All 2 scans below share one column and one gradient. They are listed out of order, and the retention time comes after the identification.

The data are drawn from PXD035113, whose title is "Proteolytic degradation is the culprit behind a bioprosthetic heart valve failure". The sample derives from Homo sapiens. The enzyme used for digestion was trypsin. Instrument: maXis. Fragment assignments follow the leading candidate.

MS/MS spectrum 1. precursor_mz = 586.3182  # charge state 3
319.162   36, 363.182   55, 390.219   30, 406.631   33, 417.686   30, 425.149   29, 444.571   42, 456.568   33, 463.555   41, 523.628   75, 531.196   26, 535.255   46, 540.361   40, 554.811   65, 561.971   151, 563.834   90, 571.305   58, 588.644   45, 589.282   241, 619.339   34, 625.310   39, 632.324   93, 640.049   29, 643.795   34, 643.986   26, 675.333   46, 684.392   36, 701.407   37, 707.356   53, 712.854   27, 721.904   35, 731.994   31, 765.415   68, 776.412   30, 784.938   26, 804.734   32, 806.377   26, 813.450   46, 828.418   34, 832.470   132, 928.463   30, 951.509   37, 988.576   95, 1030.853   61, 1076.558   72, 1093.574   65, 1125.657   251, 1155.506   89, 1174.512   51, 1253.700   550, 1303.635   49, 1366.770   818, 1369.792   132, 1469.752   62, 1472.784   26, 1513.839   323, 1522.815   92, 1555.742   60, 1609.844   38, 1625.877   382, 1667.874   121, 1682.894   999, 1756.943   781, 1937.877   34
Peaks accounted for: 832.470 -> y_7, 988.576 -> y_8 +R, 1253.700 -> y_10 +QH, 1366.770 -> y_11 +L, 1513.839 -> y_12 +F, 632.324 -> b_4, 1469.752 -> b_11, 554.811 -> y_9-17^2, 363.182 -> a_2, 1756.943 -> precursor
Call: [Carbamidomethyl]-WFLQHRPQVGYIR (85%)
Eluted at 24.5 min

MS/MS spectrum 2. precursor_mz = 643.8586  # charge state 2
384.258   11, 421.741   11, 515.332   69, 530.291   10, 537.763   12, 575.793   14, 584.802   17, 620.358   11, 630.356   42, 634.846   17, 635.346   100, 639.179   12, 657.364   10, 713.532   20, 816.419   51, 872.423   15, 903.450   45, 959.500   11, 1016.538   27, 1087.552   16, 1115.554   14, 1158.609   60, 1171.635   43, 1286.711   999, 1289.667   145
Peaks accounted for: 515.332 -> y_5, 630.356 -> y_6 +N[Deamidated], 816.419 -> y_8 +GE, 903.450 -> y_9 +S, 1016.538 -> y_10 +I, 1158.609 -> y_12 +AA, 384.258 -> b_4, 657.364 -> b_7 +SGE, 634.846 -> precursor-18^2, 635.346 -> precursor-17^2, 1286.711 -> precursor
Call: KAAISGEN[Deamidated]AGLVR (98%)
Eluted at 12.4 min